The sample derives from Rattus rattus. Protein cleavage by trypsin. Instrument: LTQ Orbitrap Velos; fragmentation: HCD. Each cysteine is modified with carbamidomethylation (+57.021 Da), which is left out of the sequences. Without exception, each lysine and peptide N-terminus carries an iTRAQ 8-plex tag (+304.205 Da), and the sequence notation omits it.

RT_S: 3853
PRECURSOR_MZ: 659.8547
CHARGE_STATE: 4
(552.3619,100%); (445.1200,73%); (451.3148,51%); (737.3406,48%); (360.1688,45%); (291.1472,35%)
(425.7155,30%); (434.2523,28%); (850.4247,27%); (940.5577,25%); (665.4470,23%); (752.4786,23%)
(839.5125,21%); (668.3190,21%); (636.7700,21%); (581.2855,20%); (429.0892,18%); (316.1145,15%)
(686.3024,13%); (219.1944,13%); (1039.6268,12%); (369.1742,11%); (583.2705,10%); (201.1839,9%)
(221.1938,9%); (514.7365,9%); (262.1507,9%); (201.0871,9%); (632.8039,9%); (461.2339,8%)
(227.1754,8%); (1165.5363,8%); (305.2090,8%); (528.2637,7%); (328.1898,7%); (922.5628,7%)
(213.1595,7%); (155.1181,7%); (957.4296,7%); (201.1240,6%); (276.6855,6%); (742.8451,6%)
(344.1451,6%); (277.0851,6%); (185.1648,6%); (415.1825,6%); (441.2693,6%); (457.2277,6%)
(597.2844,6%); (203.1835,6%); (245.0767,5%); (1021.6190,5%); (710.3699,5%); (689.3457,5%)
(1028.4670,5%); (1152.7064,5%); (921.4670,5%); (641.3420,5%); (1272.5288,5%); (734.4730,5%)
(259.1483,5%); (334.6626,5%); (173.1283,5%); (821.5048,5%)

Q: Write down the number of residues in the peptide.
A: Peptide length = 18 residues.

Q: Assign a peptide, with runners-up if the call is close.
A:
1) EM[Dioxidation]SCIAEDVIIVTSSLTK [probable, 90%]

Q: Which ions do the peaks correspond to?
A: 276.6855: y2++, 305.2090: tag ion, 316.1145: internal-AED, 328.1898: internal-DVI, 344.1451: internal-EDV, 415.1825: internal-AEDV, 434.2523: b1, 441.2693: internal-DVII, 451.3148: y1, 457.2277: internal-EDVI, 552.3619: y2, 597.2844: b2, 665.4470: y3, 734.4730: y4-H2O, 752.4786: y4, 821.5048: y5-H2O, 839.5125: y5, 940.5577: y6, 957.4296: b5, 1021.6190: y7-H2O, 1028.4670: b6, 1039.6268: y7, 1152.7064: y8, 1272.5288: b8

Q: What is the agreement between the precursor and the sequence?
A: The error is -0.5 ppm, given a calculated m/z of 659.8550.

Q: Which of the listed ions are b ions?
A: b1, b2, b5, b6 and b8.